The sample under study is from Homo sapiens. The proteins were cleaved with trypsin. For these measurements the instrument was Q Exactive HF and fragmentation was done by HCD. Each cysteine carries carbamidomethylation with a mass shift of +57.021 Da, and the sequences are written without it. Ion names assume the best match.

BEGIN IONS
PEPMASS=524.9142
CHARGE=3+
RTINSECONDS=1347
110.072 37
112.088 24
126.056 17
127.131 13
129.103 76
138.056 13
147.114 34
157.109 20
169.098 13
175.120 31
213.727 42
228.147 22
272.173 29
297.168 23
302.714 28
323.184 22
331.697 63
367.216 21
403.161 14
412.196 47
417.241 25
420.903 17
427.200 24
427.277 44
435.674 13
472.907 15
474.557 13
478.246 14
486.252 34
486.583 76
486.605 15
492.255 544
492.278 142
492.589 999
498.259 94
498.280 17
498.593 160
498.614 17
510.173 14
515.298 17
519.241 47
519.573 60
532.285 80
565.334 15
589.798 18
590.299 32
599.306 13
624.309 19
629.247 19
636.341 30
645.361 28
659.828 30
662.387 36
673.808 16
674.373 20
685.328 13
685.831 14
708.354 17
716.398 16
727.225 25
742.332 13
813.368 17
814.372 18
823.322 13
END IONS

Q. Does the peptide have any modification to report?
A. Yes, this peptide has phosphorylation on S3.

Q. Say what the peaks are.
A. y_1 +R 175.120, y_2 +P 272.173, y_4 +HR 565.334, y_5 +P 662.387, y_5^2 331.697, y_6^2 +A 367.216, y_9^2 +CGL 532.285, y_10^2 +D 589.798, b_2 +RA 228.147, b_4 +S(ph)D 510.173, b_6 +CG 727.225, y_1-H2O 157.109, y_5-NH3 645.361, y_5-NH3^2 323.184, y_6-NH3 716.398, y_11-H3PO4^2 624.309, y_12-H3PO4^2 659.828, b_3-H3PO4 297.168, b_4-H3PO4 412.196, b_6-H3PO4 629.247, b_7-H3PO4 742.332, b_8-H3PO4 813.368, p-H3PO4^3 492.255, p-NH3^3 519.241, imm(H) 110.072, imm(R-NH3) 112.088, p-NH3^3 13C 519.573

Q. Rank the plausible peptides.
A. RAS(ph)DCGLAPHRPR (99%)